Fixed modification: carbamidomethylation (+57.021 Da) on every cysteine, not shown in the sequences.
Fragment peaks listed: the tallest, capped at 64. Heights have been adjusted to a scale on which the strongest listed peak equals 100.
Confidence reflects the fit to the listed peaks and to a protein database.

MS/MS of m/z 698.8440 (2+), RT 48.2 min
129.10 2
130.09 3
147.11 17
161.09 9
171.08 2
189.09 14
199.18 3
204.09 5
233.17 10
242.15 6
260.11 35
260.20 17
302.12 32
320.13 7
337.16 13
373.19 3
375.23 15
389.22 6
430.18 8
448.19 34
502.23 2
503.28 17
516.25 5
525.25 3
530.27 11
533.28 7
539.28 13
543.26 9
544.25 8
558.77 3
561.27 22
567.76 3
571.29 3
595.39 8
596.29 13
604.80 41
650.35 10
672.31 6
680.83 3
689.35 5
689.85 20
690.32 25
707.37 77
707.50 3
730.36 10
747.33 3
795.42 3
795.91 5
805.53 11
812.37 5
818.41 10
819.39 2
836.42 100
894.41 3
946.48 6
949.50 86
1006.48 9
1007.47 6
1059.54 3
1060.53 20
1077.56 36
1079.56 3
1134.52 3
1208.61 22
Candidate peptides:
1. STMQLEGFQDLK [0.99]
PTMs: none
Precursor mass error: +2.2 ppm
Backbone bonds with an ion: 10 of 11
Protein: Volume-regulated anion channel subunit LRRC8B (LRRC8B, Q6P9F7)
Neutral mass: 1395.673 Da
Order not fixed by the main ion series: S1-T2
Matched peaks:
129.10 2 y1-H2O+
130.09 3 y1-NH3+
147.11 17 y1+
161.09 9 a2+
171.08 2 b2-H2O+
189.09 14 b2+
199.18 3 ?
204.09 5 ?
233.17 10 ?
242.15 6 internal QL
260.11 35 internal MQ
260.20 17 y2+
302.12 32 b3-H2O+
320.13 7 b3+
337.16 13 ?
373.19 3 internal MQL
375.23 15 y3+
389.22 6 ?
430.18 8 b4-H2O+
448.19 34 b4+
502.23 2 internal MQLE
503.28 17 y4+
516.25 5 ?
525.25 3 ?
530.27 11 y9-H2O++
533.28 7 a5+
539.28 13 y9++
543.26 9 b5-H2O+
544.25 8 b5-NH3+
558.77 3 ?
561.27 22 b5+
567.76 3 ?
571.29 3 ?
595.39 8 ?
596.29 13 y10-NH3++
604.80 41 y10++
650.35 10 y5+
672.31 6 b6-H2O+
680.83 3 ?
689.35 5 ?
689.85 20 precursor-H2O++
690.32 25 ?
707.37 77 y6+
707.50 3 ?
730.36 10 ?
747.33 3 b7+
795.42 3 ?
795.91 5 ?
805.53 11 ?
812.37 5 ?
818.41 10 y7-H2O+
819.39 2 y7-NH3+
836.42 100 y7+
894.41 3 ?
946.48 6 ?
949.50 86 y8+
1006.48 9 ?
1007.47 6 ?
1059.54 3 y9-H2O+
1060.53 20 y9-NH3+
1077.56 36 y9+
1079.56 3 ?
1134.52 3 ?
1208.61 22 y10+

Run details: Biological source: Homo sapiens. How were the ions fragmented? By HCD.